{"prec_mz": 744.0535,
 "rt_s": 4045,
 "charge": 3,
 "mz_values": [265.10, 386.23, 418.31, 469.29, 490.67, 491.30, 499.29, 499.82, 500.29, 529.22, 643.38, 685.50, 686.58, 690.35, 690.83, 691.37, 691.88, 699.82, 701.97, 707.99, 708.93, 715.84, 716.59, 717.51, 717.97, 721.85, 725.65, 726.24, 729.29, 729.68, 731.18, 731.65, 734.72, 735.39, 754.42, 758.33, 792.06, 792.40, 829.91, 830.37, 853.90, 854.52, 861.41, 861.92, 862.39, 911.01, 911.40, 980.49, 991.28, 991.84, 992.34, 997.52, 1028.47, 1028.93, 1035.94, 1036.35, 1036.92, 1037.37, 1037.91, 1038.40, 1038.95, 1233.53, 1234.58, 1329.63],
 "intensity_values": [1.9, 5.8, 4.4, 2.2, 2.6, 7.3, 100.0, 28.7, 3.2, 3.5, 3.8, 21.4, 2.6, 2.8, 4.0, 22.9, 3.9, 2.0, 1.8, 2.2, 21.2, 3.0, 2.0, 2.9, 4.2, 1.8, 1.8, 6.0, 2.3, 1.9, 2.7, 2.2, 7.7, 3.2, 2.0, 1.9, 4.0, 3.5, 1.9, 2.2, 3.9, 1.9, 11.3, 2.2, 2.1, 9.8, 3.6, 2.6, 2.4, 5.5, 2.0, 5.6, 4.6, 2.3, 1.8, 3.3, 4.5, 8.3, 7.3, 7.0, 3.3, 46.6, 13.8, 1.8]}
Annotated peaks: 386.23 y6^2; 491.30 b2; 499.29 y8^2; 529.22 y4; 685.50 y11^2; 754.42 y6-NH3; 861.41 b6; 911.01 y16-H2O^2; 997.52 y8; 1028.47 b16^2; 1233.53 b9; 1234.58 b9+i
Potential peptides:
* (tmtpro)-SVPGTDWADPELEPTRR (probable, 90%)
Calculated monoisotopic mass: 2229.1351 Da
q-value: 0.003

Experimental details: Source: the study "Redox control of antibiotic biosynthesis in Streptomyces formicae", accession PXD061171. The sample under study is from Streptomyces formicae. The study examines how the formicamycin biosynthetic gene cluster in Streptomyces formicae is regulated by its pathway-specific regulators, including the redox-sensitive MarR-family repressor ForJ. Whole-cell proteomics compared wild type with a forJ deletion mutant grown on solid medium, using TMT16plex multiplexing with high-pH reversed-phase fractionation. Experimental condition: material: whole-cell biomass; medium: SFM agar; time: 5 days growth. Cleavage enzyme: trypsin. Precursors were fragmented using CID; instrument: Orbitrap Eclipse. Fragment tolerance: 0.5 m/z.